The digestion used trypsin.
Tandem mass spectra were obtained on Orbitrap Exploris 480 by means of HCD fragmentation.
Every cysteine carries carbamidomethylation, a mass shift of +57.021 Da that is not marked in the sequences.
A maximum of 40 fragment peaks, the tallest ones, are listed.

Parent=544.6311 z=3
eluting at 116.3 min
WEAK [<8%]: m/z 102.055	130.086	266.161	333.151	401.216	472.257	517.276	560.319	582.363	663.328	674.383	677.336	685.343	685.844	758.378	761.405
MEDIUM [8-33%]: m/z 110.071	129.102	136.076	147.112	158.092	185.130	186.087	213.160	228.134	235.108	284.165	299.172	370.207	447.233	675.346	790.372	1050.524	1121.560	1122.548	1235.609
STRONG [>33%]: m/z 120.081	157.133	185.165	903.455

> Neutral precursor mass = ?
The expression (m/z − 1.00728) × 3 evaluates to 1630.871 Da.

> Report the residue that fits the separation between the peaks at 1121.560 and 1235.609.
Gap 114.049: asparagine (N), residue mass 114.043.

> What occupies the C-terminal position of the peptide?
That is lysine (K).

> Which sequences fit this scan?
VIALNAFLDDIYHK (0.99)

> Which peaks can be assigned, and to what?
m/z 110.071: Imm-H
m/z 120.081: Imm-F
m/z 129.102: y1-H2O
m/z 130.086: y1-NH3
m/z 136.076: Imm-Y
m/z 147.112: y1
m/z 158.092: internal NA-CO
m/z 185.165: a2
m/z 186.087: internal NA
m/z 213.160: b2
m/z 228.134: internal LN
m/z 266.161: y2-H2O
m/z 299.172: internal ALN
m/z 370.207: internal ALNA
m/z 447.233: y3
m/z 560.319: y4
m/z 582.363: b6
m/z 675.346: y5
m/z 790.372: y6
m/z 903.455: y7
m/z 1050.524: y8
m/z 1121.560: y9
m/z 1235.609: y10

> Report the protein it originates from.
Circularly permuted ATP-grasp type 2 domain-containing protein (RL3608, Q1MD80, Rhizobium johnstonii), residues 108 to 121; the same sequence is also encoded elsewhere (other genes: 14).

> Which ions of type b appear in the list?
b2 and b6.